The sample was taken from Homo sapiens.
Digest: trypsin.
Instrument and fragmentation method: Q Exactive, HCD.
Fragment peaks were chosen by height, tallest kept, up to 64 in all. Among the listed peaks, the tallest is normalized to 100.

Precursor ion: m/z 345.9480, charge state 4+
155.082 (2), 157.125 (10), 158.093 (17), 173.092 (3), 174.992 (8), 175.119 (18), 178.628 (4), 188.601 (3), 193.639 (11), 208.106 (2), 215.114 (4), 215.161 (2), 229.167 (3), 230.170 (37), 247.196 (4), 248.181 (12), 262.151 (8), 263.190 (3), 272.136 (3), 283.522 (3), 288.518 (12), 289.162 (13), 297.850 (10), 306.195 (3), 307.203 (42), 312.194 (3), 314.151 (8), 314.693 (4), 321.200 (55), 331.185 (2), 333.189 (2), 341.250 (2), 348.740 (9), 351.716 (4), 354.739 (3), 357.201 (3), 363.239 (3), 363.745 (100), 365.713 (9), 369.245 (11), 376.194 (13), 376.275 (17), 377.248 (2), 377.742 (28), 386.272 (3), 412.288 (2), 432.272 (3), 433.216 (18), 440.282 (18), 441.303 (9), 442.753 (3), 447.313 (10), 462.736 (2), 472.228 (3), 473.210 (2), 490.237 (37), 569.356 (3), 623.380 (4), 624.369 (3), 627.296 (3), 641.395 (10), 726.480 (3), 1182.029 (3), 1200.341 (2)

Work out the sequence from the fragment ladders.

Charge 4+ and m/z 345.9480 put the neutral mass of the precursor at 1379.763 Da.

y ladder from the C-terminus, baseline water + proton = 19.018:
y1 175.119: +156.101 = R
y? 289.162: +114.043 = a gap consistent with N, or G + G
y? 376.194: +87.032 = S
y? 433.216: +57.022 = G
y? 490.237: +57.021 = G
y? 627.296: +137.059 = H
What is left from the last y ion to MH+: 753.47 = a gap, left open

Beginning at a proton (1.007), read the b ions from the N-terminus:
b1 386.272: +385.265 = R with the terminal +229.16
b? 641.395: +255.123 = a gap, left open

Across the two ladders, b 641.395 to the complement of y 627.296: 113.09 = L/I

What the steps support is (tmt)-R<255.123>LHGGS<114.043>R; they leave the rest open. Any L could be I.

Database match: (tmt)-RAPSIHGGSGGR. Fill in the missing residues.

APS weighs 255.122, for the gap of 255.123.
GG weighs 114.043, for the gap of 114.043.
The peptide's calculated mass is 1379.758 Da.

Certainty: 99%
Labelled peaks:
* 158.093 = y1-NH3
* 175.119 = y1
* 188.601 = y4(2+)
* 193.639 = b1(2+)
* 208.106 = y5-H2O(2+)
* 215.114 = y2-NH3
* 230.170 = tag ion
* 272.136 = y3-NH3
* 289.162 = y3
* 297.850 = b6(3+)
* 312.194 = b4-H2O(2+)
* 314.151 = y7(2+)
* 321.200 = b4(2+)
* 376.194 = y4
* 377.742 = b5(2+)
* 386.272 = b1
* 433.216 = y5
* 440.282 = b2-NH3
* 462.736 = y10(2+)
* 472.228 = y6-H2O
* 473.210 = y6-NH3
* 490.237 = y6
* 623.380 = b4-H2O
* 624.369 = b4-NH3
* 627.296 = y7
* 641.395 = b4